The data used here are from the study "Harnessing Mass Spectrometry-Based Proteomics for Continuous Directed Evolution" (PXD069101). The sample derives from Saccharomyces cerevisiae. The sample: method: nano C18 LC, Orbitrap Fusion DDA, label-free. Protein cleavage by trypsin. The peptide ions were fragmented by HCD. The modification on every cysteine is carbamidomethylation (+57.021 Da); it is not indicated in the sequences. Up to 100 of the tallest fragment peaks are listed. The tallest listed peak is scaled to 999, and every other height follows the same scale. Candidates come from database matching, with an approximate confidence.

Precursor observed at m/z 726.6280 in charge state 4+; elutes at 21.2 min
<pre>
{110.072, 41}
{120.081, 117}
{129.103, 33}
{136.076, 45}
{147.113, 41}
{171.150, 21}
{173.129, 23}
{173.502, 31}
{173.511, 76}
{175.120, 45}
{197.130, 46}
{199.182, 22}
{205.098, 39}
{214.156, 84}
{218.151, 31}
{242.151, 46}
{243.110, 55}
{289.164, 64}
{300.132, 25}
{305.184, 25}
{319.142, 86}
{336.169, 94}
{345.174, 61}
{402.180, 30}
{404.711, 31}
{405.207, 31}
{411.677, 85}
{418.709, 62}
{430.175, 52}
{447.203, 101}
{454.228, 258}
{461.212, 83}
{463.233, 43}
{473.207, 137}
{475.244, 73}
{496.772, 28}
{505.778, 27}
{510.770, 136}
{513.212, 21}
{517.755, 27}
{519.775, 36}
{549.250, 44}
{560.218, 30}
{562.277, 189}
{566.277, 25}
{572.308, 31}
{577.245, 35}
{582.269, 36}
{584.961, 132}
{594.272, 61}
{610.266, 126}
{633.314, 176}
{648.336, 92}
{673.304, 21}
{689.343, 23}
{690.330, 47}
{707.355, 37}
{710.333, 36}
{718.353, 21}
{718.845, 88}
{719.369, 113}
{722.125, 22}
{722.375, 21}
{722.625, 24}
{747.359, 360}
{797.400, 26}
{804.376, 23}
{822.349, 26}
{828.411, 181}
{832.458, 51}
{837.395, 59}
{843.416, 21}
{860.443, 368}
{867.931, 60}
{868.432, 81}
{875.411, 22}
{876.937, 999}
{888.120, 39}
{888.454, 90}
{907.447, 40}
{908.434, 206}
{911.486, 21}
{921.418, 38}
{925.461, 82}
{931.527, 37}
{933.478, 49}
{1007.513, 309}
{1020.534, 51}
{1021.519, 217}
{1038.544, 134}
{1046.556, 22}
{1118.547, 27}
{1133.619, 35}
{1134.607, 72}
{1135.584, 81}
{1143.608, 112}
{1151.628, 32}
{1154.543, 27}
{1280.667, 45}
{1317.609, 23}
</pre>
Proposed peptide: QLAAEHGFALIPPYDHPDVIAGQGTSAK (99%)
Modifications: none | Formula: C131H199N35O40 | Calculated monoisotopic mass: 2902.4614 Da | Error: +7.4 ppm | Share of listed intensity explained: 59% | Backbone bonds with an ion: 16 of 27 | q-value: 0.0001 | Source protein: L-threo-3-hydroxyaspartate ammonia-lyase (SRY1, P36007) | Taxon: Saccharomyces cerevisiae | Observed mass: 2902.483 Da | Order taken from the database: Q1-L2, A3-G7, F8-A9, P13-D15, G22-T25
Peak assignments: 110.072 = imm H; 120.081 = imm F; 129.103 = y1-H2O; 136.076 = imm Y; 147.113 = y1; 205.098 = internal GF; 214.156 = a2; 218.151 = y2; 242.151 = b2; 243.110 = internal GQG; 305.184 = y3; 345.174 = b7-H2O²⁺; 418.709 = b8-H2O²⁺; 454.228 = b9-H2O²⁺; 463.233 = b9²⁺; 473.207 = internal PPYD; 510.770 = b10-H2O²⁺; 513.212 = internal PYDH; 519.775 = b10²⁺; 572.308 = y12²⁺; 584.961 = y17³⁺; 610.266 = internal PPYDH; 648.336 = y7; 689.343 = b7-H2O; 690.330 = b7-NH3; 707.355 = b7; 719.369 = y8; 722.125 = parent-H2O⁴⁺; 722.375 = parent-NH3⁴⁺; 722.625 = parent-NH3⁴⁺+i; 828.411 = y16²⁺; 832.458 = y9; 837.395 = b8-NH3; 867.931 = y17-H2O²⁺; 868.432 = y17-NH3²⁺; 876.937 = y17²⁺; 888.120 = y26³⁺; 888.454 = y26³⁺+i; 907.447 = b9-H2O; 908.434 = b9-NH3; 925.461 = b9; 931.527 = y10; 933.478 = y18²⁺; 1020.534 = b10-H2O; 1021.519 = b10-NH3; 1038.544 = b10; 1046.556 = y11; 1133.619 = b11-H2O; 1134.607 = b11-NH3; 1143.608 = y12; 1151.628 = b11; 1280.667 = y13